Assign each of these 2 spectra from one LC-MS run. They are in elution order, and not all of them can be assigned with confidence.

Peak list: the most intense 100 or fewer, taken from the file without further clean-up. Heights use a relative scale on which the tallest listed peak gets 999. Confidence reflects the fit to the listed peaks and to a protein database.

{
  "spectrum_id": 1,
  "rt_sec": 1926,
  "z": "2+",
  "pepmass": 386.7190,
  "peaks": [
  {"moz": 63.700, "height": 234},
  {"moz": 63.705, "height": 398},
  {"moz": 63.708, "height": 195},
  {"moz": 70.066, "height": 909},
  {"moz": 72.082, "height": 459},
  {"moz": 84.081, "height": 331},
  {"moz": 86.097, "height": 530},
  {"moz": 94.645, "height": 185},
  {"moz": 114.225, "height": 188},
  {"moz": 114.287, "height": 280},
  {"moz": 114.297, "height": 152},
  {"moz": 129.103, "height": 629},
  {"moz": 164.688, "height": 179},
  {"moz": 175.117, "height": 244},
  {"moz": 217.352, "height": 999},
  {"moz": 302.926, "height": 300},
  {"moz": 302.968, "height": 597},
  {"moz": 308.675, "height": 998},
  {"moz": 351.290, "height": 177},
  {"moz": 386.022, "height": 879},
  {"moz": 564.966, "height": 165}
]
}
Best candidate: unknown

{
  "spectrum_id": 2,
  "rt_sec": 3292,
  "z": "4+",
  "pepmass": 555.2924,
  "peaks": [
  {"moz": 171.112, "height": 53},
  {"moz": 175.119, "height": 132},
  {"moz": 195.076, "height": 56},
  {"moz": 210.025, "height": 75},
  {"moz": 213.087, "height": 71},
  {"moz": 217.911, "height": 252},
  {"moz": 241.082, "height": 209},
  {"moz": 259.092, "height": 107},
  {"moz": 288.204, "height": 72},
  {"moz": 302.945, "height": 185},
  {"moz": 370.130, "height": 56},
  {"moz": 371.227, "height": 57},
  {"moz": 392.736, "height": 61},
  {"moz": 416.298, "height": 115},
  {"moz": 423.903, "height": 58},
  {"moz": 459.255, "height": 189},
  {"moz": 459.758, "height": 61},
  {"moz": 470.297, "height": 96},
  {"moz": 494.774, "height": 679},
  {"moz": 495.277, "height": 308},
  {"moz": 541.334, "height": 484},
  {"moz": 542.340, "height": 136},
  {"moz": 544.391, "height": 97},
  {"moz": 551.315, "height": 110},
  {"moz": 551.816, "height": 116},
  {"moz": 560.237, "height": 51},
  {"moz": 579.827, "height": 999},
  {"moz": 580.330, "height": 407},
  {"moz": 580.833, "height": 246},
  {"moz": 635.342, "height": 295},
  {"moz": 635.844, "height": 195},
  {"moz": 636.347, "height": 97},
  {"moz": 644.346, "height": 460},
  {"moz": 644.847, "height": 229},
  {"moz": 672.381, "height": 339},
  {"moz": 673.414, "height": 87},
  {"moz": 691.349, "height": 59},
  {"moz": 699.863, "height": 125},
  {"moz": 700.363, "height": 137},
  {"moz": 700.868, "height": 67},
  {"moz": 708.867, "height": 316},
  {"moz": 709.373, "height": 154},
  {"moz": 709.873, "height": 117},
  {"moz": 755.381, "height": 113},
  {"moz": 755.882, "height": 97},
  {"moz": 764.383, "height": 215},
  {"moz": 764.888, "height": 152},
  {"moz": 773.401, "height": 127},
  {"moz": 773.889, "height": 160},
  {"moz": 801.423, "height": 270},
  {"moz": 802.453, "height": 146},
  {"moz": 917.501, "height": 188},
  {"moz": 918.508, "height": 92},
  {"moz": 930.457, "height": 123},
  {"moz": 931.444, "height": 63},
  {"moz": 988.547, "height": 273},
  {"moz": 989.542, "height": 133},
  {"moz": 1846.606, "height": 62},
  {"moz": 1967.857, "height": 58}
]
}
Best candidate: LNLETTLQESTAAR(+14.02)QIMER
Est. probability: 40%
Close rivals: -
Interpreted peaks:
175.119 → y1
459.255 → y7²⁺
459.758 → y7²⁺ iso1
494.774 → y8²⁺
495.277 → y8²⁺ iso1
917.501 → y7
918.508 → y7 iso1
930.457 → y16-H2O²⁺
988.547 → y8
989.542 → y8 iso1

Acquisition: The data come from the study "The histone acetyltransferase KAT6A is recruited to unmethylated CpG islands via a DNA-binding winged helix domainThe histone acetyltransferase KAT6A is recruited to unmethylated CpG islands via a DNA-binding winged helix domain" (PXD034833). Material from Homo sapiens was analysed. Affinity purification–mass spectrometry to identify interaction partners of the histone acetyltransferase KAT6A. FLAG-HA-tagged wild-type KAT6A, a winged helix WH1 KQ-AA DNA-binding mutant and a FLAG-HA-GFP control were stably expressed in HEK293 cells and immunoprecipitated, in biological triplicates. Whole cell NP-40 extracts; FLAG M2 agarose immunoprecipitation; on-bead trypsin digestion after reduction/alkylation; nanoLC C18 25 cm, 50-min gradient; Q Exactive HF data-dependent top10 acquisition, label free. Conditions of this sample: strain: HEK293; material: cells; extract: FLAG immunoprecipitation. Protease: trypsin. Spectra were acquired by HCD fragmentation; the instrument was Q Exactive HF.